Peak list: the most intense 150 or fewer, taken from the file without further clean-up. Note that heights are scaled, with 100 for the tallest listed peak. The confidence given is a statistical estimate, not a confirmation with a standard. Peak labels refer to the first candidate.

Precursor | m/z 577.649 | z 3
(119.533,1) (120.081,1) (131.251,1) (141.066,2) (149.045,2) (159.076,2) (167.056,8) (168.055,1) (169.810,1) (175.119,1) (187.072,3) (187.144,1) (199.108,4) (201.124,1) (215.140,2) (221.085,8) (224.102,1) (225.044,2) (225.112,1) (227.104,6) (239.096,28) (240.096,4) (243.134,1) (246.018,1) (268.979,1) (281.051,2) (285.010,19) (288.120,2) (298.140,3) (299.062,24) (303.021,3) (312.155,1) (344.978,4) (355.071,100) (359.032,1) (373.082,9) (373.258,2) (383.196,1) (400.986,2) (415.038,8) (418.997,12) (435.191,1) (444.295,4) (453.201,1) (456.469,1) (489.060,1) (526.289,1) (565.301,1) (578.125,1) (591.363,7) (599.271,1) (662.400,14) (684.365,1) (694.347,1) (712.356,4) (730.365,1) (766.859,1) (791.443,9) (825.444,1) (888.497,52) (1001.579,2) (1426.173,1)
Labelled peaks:
175.119	y1+ +R
373.258	y3+ +VV
444.295	y4+ +A
591.363	y5+ +F
662.400	y6+ +A
791.443	y7+ +E
888.497	y8+ +P
1001.579	y9+ +I
187.072	b2+ +GE
288.120	b3+ +T
730.365	b7+
383.196	b4-H2O+
599.271	b6-H2O+
712.356	b7-H2O+
825.444	b8-H2O+
159.076	a2+
298.140	PEA internal
120.081	immonium F
Hits: {"GETLESLIPEAFAVVR": "very strong"}
PTMs: none
Theoretical neutral mass: 1729.9251 Da
Backbone bonds with an ion: 10 of 15
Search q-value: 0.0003
Precursor neutral mass: 1729.925 Da
Residues the ladder does not order: G1-E2, L4-L7

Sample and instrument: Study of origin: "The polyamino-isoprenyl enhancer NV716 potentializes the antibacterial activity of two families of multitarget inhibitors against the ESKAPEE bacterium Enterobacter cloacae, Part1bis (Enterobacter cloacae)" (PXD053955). The sample material stems from Enterobacter cloacae. Recorded for this sample: strain: ATCC 23355; material: cell lysate; extract: streptavidin enrichment of click-labelled proteins. Proteins were digested with trypsin. Instrument = Q Exactive Plus. Processing: isotope clusters collapsed and converted to charge 1; other peaks left as measured.